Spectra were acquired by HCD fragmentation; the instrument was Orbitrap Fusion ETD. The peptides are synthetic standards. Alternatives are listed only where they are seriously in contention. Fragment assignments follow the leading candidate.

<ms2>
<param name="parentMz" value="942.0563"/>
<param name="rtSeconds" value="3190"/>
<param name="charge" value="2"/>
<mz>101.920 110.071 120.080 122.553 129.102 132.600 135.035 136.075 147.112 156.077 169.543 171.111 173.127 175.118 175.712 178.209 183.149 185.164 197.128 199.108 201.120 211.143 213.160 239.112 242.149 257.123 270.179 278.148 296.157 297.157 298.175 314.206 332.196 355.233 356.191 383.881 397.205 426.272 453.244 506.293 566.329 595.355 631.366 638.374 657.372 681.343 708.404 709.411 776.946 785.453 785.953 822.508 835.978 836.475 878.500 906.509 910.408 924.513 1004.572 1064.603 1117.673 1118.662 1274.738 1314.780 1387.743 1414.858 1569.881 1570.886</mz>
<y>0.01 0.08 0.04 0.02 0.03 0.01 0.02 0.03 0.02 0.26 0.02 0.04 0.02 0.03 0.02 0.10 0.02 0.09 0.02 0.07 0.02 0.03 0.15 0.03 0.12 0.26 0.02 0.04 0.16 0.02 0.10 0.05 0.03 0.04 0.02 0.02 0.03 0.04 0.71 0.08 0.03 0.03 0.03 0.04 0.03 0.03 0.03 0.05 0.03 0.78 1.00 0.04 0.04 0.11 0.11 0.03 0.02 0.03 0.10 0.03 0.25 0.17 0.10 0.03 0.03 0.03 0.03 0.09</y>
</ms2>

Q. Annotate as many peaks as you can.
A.
110.07	immonium H
156.08	y1
171.11	int GL
173.13	int IS-CO
183.15	int PI-CO
185.16	a2
197.13	int PV
199.11	int TP
201.12	int IS
211.14	int PI
213.16	b2
239.11	y2-H2O
242.15	int GLA
257.12	y2
270.18	int VGL
278.15	int TPP-H2O
296.16	int TPP
297.16	int TPP 13C
298.18	int PIS
314.21	b3
356.19	y3
397.21	int TPPT
453.24	y4
506.29	int PPTPI
566.33	y5
708.40	y7
785.45	y16++
785.95	y16++ 13C
835.98	y17++
878.50	y9
906.51	b9
1064.60	y11
1274.74	y13
1569.88	y16

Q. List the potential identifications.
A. VITPPTPISVGLAAIPVTH
Conf.: near certain, 99%
Also possible: none

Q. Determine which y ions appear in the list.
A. y1, y2, y3, y4, y5, y7, y9, y11, y13, y16 and y17.